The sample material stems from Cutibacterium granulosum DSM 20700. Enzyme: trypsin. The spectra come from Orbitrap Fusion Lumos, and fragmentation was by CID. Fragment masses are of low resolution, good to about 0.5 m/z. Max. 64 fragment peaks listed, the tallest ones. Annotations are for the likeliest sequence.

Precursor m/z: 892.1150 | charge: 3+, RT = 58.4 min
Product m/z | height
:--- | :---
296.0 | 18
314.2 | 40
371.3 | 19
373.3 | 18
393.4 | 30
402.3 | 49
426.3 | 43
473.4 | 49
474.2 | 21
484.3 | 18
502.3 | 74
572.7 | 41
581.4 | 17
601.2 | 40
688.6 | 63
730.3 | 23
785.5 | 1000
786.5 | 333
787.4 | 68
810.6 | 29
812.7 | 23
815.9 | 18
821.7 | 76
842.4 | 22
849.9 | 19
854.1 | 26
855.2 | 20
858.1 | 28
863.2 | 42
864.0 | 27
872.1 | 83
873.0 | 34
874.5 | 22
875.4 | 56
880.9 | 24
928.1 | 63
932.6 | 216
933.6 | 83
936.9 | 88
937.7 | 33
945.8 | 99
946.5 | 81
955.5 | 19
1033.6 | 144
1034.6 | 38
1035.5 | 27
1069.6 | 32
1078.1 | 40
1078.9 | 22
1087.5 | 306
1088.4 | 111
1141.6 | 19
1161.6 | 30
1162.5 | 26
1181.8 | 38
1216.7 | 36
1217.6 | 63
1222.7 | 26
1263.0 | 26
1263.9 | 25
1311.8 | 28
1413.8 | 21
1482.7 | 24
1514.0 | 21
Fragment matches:
y(4)	402.3
y(5)	473.4
y(7)	688.6
y(8)	785.5
y(8) 2+	393.4
y(9)	932.6
y(10)	1033.6
y(11)	1161.6
y(20) 2+	1087.5
y(23) 2+	1216.7
b(3)	314.2
b(4)	371.3
b(5)	502.3
b(8)	875.4
b(10)	1069.6
b(12)	1311.8
b(15) 2+	821.7
b(17) 2+	945.8
y(20)-H2O 2+	1078.1
y(16) 2+ or b(16) 2+	872.1
b(17)-H2O 2+ or b(17)-NH3 2+	936.9
y(5) 13C	474.2
y(8) 13C	786.5
y(9) 13C	933.6
y(10) 13C	1034.6
y(11) 13C	1162.5
Suggested sequence: LEAGMPLYGHELTTQTFPSQAGLGR [99%]
Mods: none
Formula: C118H184N32O37S
Calculated mass: 2673.3221 Da
Error: +0.4 ppm
Bonds covered: 14 of 24
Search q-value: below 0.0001
Protein match: Aminomethyltransferase (gcvT, U1FAV6)
Location: 244-268
Species: Cutibacterium granulosum
Measured neutral mass: 2673.323 Da